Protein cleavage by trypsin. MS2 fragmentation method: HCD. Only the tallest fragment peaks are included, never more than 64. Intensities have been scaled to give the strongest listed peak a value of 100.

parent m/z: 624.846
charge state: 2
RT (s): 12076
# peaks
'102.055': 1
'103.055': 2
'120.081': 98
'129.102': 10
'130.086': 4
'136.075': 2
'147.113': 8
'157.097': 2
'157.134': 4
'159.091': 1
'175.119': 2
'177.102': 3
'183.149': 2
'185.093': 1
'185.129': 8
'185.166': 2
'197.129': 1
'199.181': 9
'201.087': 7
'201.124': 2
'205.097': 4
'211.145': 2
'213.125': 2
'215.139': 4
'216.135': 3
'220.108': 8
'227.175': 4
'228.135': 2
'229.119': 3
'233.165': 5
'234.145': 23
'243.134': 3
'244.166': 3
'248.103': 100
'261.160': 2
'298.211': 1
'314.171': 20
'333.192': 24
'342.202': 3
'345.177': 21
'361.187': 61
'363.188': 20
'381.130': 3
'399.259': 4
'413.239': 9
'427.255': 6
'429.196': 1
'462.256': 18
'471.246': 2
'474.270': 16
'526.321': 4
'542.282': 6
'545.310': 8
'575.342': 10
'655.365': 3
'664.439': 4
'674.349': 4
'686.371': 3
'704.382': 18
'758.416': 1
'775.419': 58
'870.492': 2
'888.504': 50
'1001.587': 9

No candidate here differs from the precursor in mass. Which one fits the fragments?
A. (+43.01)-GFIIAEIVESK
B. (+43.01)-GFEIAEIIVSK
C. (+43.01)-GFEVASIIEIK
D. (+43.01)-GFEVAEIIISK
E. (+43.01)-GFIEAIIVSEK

A = (+43.01)-GFIIAEIVESK.

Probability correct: 0.99
Peak labels:
ion	m/z
y1	147.113
y2	234.145
y3	363.188
y4	462.256
y5	575.342
y6	704.382
y7	775.419
y8	888.504
y9	1001.587
b2	248.103
b3	361.187
b4	474.270
b5	545.310
b6	674.349
y1-18	129.102
y1-17	130.086
y2-18	216.135
y3-18	345.177
y6-18	686.371
y8-18	870.492
a2	220.108
a3	333.192
internal-IA-28	157.134
internal-IA	185.129
internal-II-28	199.181
internal-AE	201.087
internal-VE-28	201.124
internal-EI-28	215.139
internal-II	227.175
internal-VE	229.119
internal-FI-28	233.165
internal-EI	243.134
internal-FI	261.160
internal-IIA	298.211
internal-IAE	314.171
internal-EIV	342.202
internal-AEIV	413.239
internal-IIAE	427.255
internal-EIVE	471.246
imm(E)	102.055
imm(F)	120.081